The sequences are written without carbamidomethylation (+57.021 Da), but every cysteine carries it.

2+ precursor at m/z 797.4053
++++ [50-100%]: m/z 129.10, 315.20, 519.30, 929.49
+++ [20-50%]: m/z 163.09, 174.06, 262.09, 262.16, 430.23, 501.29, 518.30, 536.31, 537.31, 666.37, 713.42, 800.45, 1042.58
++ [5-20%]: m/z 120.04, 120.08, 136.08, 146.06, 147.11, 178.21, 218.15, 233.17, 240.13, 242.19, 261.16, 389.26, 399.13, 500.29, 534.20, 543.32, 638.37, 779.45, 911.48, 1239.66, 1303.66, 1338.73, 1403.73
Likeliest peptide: no reliable match

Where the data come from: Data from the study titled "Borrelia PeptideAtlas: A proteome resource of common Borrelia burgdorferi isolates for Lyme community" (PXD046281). The sample was obtained from Borreliella burgdorferi. The sample: run type: fraction series; strain: B31-5A4; extract: total proteome, high pH reversed-phase fractionation; fraction: fraction 5.